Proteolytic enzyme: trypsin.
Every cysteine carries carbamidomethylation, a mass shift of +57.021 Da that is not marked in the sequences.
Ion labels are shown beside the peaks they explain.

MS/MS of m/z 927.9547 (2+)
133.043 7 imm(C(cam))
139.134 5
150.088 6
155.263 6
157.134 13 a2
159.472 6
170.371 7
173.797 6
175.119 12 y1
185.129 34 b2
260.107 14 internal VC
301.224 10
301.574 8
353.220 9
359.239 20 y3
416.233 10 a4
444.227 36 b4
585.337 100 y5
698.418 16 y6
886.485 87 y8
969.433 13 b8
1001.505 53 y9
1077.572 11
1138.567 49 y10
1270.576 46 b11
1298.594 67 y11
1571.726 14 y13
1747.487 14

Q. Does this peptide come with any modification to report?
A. No, there is none to report.

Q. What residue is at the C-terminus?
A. R = arginine.

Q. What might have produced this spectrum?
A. LAVCICHDGMIPELAR 99%

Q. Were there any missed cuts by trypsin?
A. None present.

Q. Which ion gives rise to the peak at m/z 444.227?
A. It is b4 at m/z 444.227: the first 4 residues (LAVC), charge 1+.